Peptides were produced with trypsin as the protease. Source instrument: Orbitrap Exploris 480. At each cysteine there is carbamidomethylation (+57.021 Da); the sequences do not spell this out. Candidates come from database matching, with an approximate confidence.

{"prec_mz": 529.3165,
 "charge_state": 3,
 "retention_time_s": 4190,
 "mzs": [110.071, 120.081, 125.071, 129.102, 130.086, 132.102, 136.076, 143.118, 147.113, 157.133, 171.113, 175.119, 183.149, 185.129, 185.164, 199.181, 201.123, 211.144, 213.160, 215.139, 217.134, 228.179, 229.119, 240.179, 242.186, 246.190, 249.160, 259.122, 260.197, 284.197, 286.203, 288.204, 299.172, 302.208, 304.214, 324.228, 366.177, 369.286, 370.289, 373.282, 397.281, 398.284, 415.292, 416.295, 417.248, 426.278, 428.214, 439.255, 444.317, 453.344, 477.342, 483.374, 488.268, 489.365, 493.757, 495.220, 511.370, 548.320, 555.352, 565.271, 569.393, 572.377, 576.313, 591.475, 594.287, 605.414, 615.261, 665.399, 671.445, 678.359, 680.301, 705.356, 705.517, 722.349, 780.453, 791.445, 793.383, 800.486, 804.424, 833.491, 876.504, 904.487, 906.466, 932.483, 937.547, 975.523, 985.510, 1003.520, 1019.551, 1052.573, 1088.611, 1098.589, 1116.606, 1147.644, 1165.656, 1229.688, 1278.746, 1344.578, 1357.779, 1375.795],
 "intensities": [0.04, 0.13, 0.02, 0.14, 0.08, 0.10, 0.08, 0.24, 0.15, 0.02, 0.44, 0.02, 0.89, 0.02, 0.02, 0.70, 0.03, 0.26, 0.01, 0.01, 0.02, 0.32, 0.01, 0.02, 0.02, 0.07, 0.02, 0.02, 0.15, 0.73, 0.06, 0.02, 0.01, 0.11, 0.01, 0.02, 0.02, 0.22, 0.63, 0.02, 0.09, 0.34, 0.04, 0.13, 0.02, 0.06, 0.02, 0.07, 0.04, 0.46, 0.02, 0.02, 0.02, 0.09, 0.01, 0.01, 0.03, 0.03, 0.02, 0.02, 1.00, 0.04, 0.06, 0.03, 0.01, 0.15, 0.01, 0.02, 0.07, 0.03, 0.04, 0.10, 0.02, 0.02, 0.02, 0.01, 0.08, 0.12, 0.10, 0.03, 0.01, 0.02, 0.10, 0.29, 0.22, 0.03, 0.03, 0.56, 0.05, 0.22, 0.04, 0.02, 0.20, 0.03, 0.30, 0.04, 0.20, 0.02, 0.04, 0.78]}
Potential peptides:
1. PIPLLDHEVQAILK: 98%
PTMs: none
Error: +2.4 ppm
Bond coverage: 12 of 13
Residues the ladder does not order: P1-I2
Fragment annotation: y_1 at 147.11, y_2 at 260.20, y_3 at 373.28, y_4 at 444.32, y_5 at 572.38, y_6 at 671.45, y_7 at 800.49, y_8 at 937.55, y_9 at 1052.57, y_10 at 1165.66, y_11 at 1278.75, y_12 at 1375.80, b_2 at 211.14, y_1-H2O at 129.10, y_1-NH3 at 130.09, y_2-H2O at 242.19, y_5-NH3 at 555.35, y_10-H2O at 1147.64, y_12-H2O at 1357.78, a_2 at 183.15, int(VQA) at 299.17, int(IPL) at 324.23, int(LDH) at 366.18, int(EVQA) at 428.21, int(PLLD) at 439.26, int(LDHE) at 495.22, int(PLLDH) at 576.31, int(PLLDHE) at 705.36, immonium H at 110.07